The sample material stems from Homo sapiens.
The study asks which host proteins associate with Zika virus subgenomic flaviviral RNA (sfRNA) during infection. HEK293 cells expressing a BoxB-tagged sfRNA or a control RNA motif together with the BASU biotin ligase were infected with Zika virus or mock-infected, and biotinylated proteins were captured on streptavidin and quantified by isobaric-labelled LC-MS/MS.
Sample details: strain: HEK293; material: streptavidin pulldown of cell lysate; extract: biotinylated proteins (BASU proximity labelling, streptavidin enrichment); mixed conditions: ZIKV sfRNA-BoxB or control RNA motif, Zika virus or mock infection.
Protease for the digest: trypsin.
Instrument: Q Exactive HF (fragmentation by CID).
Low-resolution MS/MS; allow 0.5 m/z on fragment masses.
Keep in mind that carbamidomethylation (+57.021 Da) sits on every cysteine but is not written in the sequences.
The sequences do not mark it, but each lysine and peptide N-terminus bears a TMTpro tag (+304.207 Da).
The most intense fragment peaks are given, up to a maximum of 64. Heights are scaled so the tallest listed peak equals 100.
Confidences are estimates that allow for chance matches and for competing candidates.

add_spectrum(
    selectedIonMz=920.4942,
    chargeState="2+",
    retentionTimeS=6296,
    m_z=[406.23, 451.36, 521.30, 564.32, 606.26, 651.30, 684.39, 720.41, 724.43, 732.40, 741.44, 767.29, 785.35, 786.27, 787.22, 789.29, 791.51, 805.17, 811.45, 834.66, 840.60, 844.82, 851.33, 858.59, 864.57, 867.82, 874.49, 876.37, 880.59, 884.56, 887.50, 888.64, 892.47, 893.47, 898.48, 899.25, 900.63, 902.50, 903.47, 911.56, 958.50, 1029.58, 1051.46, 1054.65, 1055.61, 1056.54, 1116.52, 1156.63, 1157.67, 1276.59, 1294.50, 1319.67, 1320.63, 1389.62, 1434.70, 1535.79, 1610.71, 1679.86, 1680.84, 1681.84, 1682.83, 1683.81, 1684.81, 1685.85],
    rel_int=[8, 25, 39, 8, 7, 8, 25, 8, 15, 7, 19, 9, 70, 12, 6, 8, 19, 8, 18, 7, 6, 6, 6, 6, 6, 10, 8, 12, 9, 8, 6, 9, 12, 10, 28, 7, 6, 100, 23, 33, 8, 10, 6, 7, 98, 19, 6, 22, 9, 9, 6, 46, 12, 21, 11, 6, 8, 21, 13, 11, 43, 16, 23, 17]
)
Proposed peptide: TDYTPFSCLK (confidence 99%)
Calculated monoisotopic mass: 1838.9734 Da; Precursor mass error: +0.3 ppm; Cleavages seen: 9 of 9; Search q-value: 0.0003; Source protein: DNA primase large subunit (PRIM2, P49643); Protein positions: 360-369; Organism: Homo sapiens; Residues whose order the peaks leave open: none
Peak identities: y1 at 451.36, y2 at 564.32, y3 at 724.43, y4 at 811.45, y5 at 958.50, y6 at 1055.61, y7 at 1156.63, y8 at 1319.67, y9 at 1434.70, b1 at 406.23, b2 at 521.30, b3 at 684.39, b4 at 785.35, b6 at 1029.58, b7 at 1116.52, b8 at 1276.59, b9 at 1389.62, y8-H2O++ at 651.30, b4-H2O at 767.29, b5-H2O at 864.57, p-H2O++ at 911.56, b4 13C at 786.27, y6 13C at 1056.54, y7 13C at 1157.67, y8 13C at 1320.63